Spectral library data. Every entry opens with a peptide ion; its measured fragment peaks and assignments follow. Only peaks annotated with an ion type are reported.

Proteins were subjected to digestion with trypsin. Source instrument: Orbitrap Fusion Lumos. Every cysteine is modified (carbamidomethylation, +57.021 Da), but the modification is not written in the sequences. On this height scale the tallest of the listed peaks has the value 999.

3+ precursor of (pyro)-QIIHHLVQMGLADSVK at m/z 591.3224
101.071 160 immonium Q
104.052 73 immonium M
110.071 110 immonium H
129.101 75 y1-H2O
130.085 78 y1-NH3
143.118 49 int GL-CO
147.113 160 y1
171.112 24 int GL
197.127 63 a2
246.180 43 y2
251.150 57 int IH
275.125 44 int HH
333.212 158 y3
357.174 28 int GLAD
388.205 32 int IHH
447.271 57 a4
448.239 155 y4
475.263 218 b4
519.276 363 y5
562.292 26 b10-NH3^2+
584.329 288 a5
612.323 999 b5
632.363 116 y6
671.368 29 y7-H2O
689.382 743 y7
697.413 237 a6
725.408 903 b6
796.481 322 a7
820.421 540 y8
824.477 696 b7
924.540 64 a8
930.466 221 y9-H2O
931.457 316 y9-NH3
948.481 96 y9
952.534 728 b8
1123.570 24 b10-NH3
1140.598 288 b10
Confidence: confident